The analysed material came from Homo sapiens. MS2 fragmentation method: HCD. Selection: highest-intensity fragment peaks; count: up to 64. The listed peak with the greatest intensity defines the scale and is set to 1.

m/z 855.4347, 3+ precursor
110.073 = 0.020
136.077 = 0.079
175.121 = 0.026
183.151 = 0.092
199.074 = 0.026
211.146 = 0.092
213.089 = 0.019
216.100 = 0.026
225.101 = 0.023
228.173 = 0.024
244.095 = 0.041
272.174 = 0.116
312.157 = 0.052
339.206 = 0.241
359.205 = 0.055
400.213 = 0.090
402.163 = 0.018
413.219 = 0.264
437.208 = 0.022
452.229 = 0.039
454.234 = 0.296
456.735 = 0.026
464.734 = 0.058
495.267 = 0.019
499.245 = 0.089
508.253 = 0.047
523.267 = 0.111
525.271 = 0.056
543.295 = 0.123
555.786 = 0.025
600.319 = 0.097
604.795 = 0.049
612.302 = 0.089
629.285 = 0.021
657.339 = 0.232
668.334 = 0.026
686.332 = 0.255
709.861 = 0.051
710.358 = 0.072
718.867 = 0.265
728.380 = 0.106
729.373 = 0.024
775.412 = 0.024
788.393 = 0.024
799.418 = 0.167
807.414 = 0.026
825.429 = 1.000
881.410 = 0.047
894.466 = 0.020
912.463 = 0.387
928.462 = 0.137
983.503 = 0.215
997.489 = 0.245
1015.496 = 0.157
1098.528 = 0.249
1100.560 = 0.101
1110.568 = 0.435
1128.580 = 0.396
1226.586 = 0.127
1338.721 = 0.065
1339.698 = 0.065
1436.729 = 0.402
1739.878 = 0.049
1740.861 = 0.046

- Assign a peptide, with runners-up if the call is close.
  HSVGAAYLESLPLQDASPAGGPSSPR
Confidence in the match: confident, 99%

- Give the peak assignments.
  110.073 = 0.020 [H immonium]
136.077 = 0.079 [Y immonium]
175.121 = 0.026 [y1]
183.151 = 0.092 [internal LP-CO]
199.074 = 0.026 [unknown]
211.146 = 0.092 [internal LP]
213.089 = 0.019 [unknown]
216.100 = 0.026 [internal QD-CO]
225.101 = 0.023 [b2]
228.173 = 0.024 [unknown]
244.095 = 0.041 [internal QD]
272.174 = 0.116 [y2]
312.157 = 0.052 [unknown]
339.206 = 0.241 [internal PLQ]
359.205 = 0.055 [y3]
400.213 = 0.090 [b8²⁺]
402.163 = 0.018 [internal QDAS]
413.219 = 0.264 [y9²⁺]
437.208 = 0.022 [unknown]
452.229 = 0.039 [b5]
454.234 = 0.296 [internal PLQD]
456.735 = 0.026 [y10²⁺]
464.734 = 0.058 [b9²⁺]
495.267 = 0.019 [unknown]
499.245 = 0.089 [b10-H2O²⁺]
508.253 = 0.047 [b10²⁺]
523.267 = 0.111 [b6]
525.271 = 0.056 [internal PLQDA]
543.295 = 0.123 [y5]
555.786 = 0.025 [b11-H2O²⁺]
600.319 = 0.097 [y6]
604.795 = 0.049 [y13-H2O²⁺]
612.302 = 0.089 [internal PLQDAS]
629.285 = 0.021 [unknown]
657.339 = 0.232 [y7]
668.334 = 0.026 [unknown]
686.332 = 0.255 [b7]
709.861 = 0.051 [y15-H2O²⁺]
710.358 = 0.072 [y8-H2O]
718.867 = 0.265 [y15²⁺]
728.380 = 0.106 [y8]
729.373 = 0.024 [unknown]
775.412 = 0.024 [y16²⁺]
788.393 = 0.024 [unknown]
799.418 = 0.167 [b8]
807.414 = 0.026 [y9-H2O]
825.429 = 1.000 [y9]
881.410 = 0.047 [unknown]
894.466 = 0.020 [unknown]
912.463 = 0.387 [y10]
928.462 = 0.137 [b9]
983.503 = 0.215 [y11]
997.489 = 0.245 [b10-H2O]
1015.496 = 0.157 [b10]
1098.528 = 0.249 [y12]
1100.560 = 0.101 [unknown]
1110.568 = 0.435 [b11-H2O]
1128.580 = 0.396 [b11]
1226.586 = 0.127 [y13]
1338.721 = 0.065 [b13]
1339.698 = 0.065 [unknown]
1436.729 = 0.402 [y15]
1739.878 = 0.049 [b17]
1740.861 = 0.046 [unknown]